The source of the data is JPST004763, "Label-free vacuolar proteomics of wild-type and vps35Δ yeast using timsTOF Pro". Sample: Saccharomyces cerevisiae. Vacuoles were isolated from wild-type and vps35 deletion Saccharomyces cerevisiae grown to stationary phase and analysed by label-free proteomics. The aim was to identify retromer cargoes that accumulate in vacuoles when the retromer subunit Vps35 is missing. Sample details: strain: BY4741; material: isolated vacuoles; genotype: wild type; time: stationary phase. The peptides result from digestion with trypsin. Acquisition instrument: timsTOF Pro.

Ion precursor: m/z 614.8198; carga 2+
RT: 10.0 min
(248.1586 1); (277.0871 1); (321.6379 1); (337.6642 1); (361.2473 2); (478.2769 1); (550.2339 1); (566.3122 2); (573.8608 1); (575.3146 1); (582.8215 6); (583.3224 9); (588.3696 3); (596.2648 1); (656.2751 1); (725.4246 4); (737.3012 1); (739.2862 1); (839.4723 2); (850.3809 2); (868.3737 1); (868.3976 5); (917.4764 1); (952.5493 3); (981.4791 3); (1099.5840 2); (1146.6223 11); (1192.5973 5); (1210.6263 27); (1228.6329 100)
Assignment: EM(+15.99)LNHNLITK (high)
Modifications: oxidation on M2
Formula: C52H89N15O17S
Calculated monoisotopic mass: 1227.6282 Da
Precursor mass error: -2.5 ppm
Backbone bonds with an ion: 7 of 9
Source protein: Succinate--CoA ligase [ADP-forming] subunit beta, mitochondrial (LSC2, P53312)
Position in protein: 112-121
Species: Saccharomyces cerevisiae
Order taken from the database: N6-L7, T9-K10
Interpreted peaks: 248.1586 (y2), 277.0871 (b2), 361.2473 (y3), 582.8215 (p-CH4SO^2), 583.3224 (p-CH4SO^2 13C), 588.3696 (y5), 725.4246 (y6), 737.3012 (b6-H2O), 839.4723 (y7), 850.3809 (b7-H2O), 868.3976 (b7), 917.4764 (b8-CH4SO), 952.5493 (y8), 981.4791 (b8), 1099.5840 (y9), 1228.6329 (p)